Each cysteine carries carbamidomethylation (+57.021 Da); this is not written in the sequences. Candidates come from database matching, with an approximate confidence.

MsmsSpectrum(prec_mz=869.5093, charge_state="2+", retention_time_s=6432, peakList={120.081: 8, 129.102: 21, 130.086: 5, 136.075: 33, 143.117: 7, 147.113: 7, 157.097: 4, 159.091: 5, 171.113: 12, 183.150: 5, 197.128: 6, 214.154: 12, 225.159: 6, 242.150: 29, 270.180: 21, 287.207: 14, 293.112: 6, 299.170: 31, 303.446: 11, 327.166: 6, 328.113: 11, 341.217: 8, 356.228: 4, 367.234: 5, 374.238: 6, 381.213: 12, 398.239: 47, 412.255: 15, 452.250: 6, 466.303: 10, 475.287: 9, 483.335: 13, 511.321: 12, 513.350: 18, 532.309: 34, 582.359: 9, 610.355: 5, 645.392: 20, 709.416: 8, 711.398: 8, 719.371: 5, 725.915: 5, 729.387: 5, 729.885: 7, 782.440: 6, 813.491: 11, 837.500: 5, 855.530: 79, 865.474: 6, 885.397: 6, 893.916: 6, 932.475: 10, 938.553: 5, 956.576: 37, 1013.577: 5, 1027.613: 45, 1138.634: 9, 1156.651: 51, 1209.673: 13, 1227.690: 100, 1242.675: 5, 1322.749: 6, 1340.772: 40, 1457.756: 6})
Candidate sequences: {"VGLQIAEATPLIGTQVK": "confident, 99%"}
Modifications: none; Chemical formula: C78H136N20O24; Error: +0.2 ppm; Intensity explained: 74%; Backbone bonds with an ion: 13 of 16; Species: Bacillus atrophaeus; Precursor neutral mass: 1737.004 Da; Stretches of unproven order: V1-G2, P10-L11, Q15-V16
Peak identities:
129.102,a2
130.086,y1-NH3
143.117,int(GL-CO)
147.113,y1
157.097,b2
171.113,int(GL)
214.154,int(LQ-CO)
242.150,int(LQ)
270.180,b3
299.170,int(GLQ)
356.228,y3-H2O
374.238,y3
381.213,b4-NH3
398.239,b4
412.255,int(GLQI)
475.287,y4
511.321,b5
532.309,y5
582.359,b6
610.355,int(PLIGTQ)
645.392,y6
711.398,b7
725.915,y14-H2O²⁺
782.440,b8
855.530,y8
865.474,b9-H2O
956.576,y9
1027.613,y10
1138.634,y11-H2O
1156.651,y11
1209.673,y12-H2O
1227.690,y12
1340.772,y13

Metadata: The origin of the sample is Bacillus atrophaeus ATCC 9372. Sample details: strain: ATCC 9372; material: spores; extract: SDS-PAGE single band, trypsin digest. Protein cleavage by trypsin. Measurements were performed with Q Exactive HF as the instrument.